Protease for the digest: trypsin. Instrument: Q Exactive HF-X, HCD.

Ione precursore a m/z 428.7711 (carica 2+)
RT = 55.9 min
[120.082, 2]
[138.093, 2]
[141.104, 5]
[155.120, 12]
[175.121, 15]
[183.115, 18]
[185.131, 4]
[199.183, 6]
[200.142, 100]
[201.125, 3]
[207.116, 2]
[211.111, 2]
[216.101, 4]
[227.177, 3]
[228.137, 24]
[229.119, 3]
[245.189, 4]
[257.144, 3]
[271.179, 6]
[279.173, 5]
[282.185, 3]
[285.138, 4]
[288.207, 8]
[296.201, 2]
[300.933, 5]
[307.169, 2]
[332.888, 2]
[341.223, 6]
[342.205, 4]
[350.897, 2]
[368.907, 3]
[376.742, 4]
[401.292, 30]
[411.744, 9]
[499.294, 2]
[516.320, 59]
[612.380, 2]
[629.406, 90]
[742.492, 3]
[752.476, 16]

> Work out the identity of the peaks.
y1 (175.121) | int. LI-CO (199.183) | a2 (200.142) | int. ID-CO (201.125) | b2-NH3 (211.111) | int. LI (227.177) | b2 (228.137) | int. ID (229.119) | y2-NH3 (271.179) | y2 (288.207) | b3 (341.223) | int. LID (342.205) | y3 (401.292) | y4-NH3 (499.294) | y4 (516.320) | y5-NH3 (612.380) | y5 (629.406) | y6 (742.492)

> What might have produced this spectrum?
NLIDILR, 99%

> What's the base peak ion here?
The ion a2 accounts for m/z 200.142: the first 2 residues (NL), charge 1+, minus CO.

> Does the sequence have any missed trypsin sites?
Zero missed sites.